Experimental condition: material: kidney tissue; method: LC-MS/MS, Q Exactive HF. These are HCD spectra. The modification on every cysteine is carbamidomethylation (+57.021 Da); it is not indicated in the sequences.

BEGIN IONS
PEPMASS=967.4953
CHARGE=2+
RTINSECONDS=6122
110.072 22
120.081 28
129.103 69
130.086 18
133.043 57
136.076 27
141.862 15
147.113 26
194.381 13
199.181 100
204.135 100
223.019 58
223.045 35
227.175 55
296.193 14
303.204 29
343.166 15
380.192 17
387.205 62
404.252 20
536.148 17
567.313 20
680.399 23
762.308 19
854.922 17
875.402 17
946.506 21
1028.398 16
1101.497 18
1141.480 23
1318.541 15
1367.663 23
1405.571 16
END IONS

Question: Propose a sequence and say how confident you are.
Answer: IICMEDLIHEIYTVGK (confidence 0.99)

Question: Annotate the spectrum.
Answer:
a2: 199.181
y2: 204.135
y1-H2O: 129.103
b3: 387.205
C(cam) immonium: 133.043
b2: 227.175
y3: 303.204
Y immonium: 136.076
y1: 147.113
b11: 1367.663
y6: 680.399
H immonium: 110.072
y8: 946.506
y4: 404.252
y5: 567.313
b6: 762.308
y1-NH3: 130.086
b7: 875.402
internal IHE: 380.192
internal CMED: 536.148